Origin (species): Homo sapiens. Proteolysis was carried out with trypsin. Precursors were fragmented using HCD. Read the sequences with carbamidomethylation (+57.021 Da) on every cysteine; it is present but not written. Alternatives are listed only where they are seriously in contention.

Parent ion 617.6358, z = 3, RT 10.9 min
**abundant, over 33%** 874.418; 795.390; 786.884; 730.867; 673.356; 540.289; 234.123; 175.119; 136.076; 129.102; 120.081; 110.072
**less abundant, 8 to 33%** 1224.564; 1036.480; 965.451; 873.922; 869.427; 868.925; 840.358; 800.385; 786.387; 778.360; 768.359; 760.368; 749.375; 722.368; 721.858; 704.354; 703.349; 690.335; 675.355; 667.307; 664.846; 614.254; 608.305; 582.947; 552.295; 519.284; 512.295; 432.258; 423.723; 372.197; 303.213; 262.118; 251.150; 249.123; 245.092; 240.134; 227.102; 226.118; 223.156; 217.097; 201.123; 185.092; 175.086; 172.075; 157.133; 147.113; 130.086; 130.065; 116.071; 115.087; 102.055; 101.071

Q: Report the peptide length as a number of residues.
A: 14 residues in total.

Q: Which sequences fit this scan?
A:
1. NFEDLEKEREEKER	near certain

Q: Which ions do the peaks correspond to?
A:
120.081 imm(F)
795.390 y12^2+
234.123 a2
175.119 y1
730.867 y11^2+
673.356 y10^2+
786.884 y12-NH3^2+
786.387 y12-H2O^2+
552.295 y8^2+
102.055 imm(E)
869.427 y13^2+ iso1
432.258 y3
664.846 y10-NH3^2+
868.925 y13^2+
690.335 y5
423.723 y6^2+
608.305 y9-NH3^2+
721.858 y11-H2O^2+
262.118 b2
245.092 b2-NH3

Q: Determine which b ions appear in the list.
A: b2.